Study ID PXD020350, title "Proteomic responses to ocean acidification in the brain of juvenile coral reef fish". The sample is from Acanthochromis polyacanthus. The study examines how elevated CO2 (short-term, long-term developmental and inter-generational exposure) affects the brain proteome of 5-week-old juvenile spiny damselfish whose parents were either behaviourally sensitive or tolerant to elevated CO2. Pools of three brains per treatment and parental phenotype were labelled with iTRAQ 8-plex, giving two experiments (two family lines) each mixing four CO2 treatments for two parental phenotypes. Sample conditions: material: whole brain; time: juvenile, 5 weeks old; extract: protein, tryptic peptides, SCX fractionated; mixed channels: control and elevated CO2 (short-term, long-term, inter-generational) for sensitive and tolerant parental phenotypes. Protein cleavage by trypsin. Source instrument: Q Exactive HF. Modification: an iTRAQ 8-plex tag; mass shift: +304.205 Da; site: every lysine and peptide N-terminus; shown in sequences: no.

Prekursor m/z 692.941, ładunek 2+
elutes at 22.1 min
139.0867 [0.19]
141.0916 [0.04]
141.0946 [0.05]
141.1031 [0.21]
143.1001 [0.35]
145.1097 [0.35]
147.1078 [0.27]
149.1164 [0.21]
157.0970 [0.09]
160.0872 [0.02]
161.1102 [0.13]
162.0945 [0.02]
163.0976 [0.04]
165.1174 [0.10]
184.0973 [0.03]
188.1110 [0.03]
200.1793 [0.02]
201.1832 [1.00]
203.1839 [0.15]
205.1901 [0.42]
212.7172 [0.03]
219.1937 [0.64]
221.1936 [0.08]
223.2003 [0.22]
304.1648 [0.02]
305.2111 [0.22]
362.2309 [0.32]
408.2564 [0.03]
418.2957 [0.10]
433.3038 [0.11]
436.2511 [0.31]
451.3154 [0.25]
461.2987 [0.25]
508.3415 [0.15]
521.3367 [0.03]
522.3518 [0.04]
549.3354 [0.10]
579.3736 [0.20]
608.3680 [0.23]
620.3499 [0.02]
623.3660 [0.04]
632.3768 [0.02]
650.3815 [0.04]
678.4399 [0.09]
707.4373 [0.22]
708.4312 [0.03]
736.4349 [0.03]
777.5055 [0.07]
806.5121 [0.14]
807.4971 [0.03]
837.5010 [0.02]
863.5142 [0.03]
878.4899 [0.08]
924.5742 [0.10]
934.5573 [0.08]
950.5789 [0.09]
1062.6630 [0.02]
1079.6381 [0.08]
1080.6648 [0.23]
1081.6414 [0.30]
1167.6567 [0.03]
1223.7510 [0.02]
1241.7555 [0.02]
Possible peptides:
  GVFVVGAK (near certain)
Modified residues: only the fixed ones; Molecular formula: C51[13C]14H109N15[15N]2O15; Explained intensity: 26%; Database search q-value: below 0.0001; Residues whose order the peaks leave open: none
Assignments: 362.2309 = b1; 461.2987 = b2; 451.3154 = y1; 608.3680 = b3; 305.2111 = tag ion; 707.4373 = b4; 579.3736 = y3; 806.5121 = b5; 433.3038 = a2; 924.5742 = y6; 678.4399 = y4; 934.5573 = b7; 777.5055 = y5; 522.3518 = y2; 863.5142 = b6